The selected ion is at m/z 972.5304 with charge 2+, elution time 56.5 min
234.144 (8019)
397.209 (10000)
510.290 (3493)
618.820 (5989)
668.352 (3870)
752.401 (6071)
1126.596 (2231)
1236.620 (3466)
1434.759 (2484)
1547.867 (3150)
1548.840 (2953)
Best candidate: GNRVPLDVNVGDVVIYSK, probable
PTMs: none | Formula: C86H142N24O27 | Theoretical neutral mass: 1943.0476 Da | Precursor mass error: -0.7 ppm | Protein: Co-chaperonin GroES (groES, A0A9R0U660) | Location: 54-71 | Residues the ladder does not order: G1-D7, V8-D12, S17-K18
What each peak is: {"397.209": "y3", "234.144": "y2", "752.401": "b7", "618.820": "b12++", "668.352": "b13++", "510.290": "y4", "1236.620": "b12", "1547.867": "b15", "1434.759": "b14"}

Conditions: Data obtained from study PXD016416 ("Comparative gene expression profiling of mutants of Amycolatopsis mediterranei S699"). Sample origin: Amycolatopsis mediterranei S699. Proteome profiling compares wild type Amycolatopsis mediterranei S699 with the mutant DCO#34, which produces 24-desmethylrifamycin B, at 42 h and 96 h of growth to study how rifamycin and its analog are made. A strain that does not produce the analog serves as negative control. The sample: material: cells. Digestion protease: trypsin. Note that the instrument was Q Exactive.